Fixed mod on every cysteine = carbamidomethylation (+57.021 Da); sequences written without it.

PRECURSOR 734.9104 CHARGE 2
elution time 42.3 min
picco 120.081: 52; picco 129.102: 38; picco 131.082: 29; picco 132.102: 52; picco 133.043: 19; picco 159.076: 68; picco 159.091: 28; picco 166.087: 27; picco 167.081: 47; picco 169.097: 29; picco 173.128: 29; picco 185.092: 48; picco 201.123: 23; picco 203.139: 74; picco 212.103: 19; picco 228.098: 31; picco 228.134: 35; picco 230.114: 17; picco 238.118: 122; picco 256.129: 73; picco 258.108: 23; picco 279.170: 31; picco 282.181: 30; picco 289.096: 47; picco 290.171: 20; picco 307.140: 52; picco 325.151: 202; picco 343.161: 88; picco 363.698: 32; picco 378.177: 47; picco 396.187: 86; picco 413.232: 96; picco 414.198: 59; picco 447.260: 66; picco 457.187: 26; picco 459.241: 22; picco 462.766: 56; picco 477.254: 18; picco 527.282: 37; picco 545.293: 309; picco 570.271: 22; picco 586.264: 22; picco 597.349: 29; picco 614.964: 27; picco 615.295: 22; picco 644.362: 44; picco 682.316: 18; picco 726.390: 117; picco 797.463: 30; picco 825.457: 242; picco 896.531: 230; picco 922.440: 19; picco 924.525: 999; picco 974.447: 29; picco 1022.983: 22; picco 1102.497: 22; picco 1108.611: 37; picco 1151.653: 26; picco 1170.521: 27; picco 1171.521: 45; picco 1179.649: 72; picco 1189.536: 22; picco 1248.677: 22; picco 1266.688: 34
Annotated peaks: 132.10 (y1 +L), 203.14 (y2 +A), 290.17 (y3 +S), 545.29 (y6 +PSA), 644.36 (y7 +V), 597.35 (b5), 726.39 (b6 +E), 825.46 (b7 +V), 413.23 (b7^2+), 924.53 (b8 +V), 462.77 (b8^2+), 1108.61 (b10 +PS), 1179.65 (b11 +A), 1266.69 (b12 +S), 527.28 (y6-H2O), 1248.68 (b12-H2O), 797.46 (a7), 896.53 (a8), 1151.65 (a11), 131.08 (int(SA-CO)), 159.08 (int(SA)), 167.08 (int(PS-H2O)), 185.09 (int(PS)), 212.10 (int(ASA-H2O)), 230.11 (int(ASA)), 238.12 (int(PSA-H2O)), 256.13 (int(PSA)), 343.16 (int(PSAS)), 414.20 (int(PSASA))
Proposed sequence: RQAQIEVVPSASAL
Reliability: firm
Could also be: none
Modified residues: none
Chemical formula: C63H109N19O21
Calculated monoisotopic mass: 1467.8045 Da
Precursor mass error: +1.2 ppm
Bond coverage: 8 of 13
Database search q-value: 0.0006
Protein: Large ribosomal subunit protein uL11 (RPL12, P30050)
Observed mass: 1467.806 Da
Residues the ladder does not order: R1-I5, P9-S10

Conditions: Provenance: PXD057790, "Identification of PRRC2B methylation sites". Species of origin: Homo sapiens. Sample conditions: strain: HEK 293T; extract: chymotrypsin digest. Proteins were subjected to digestion with chymotrypsin. Spectra were recorded on Q Exactive using HCD fragmentation.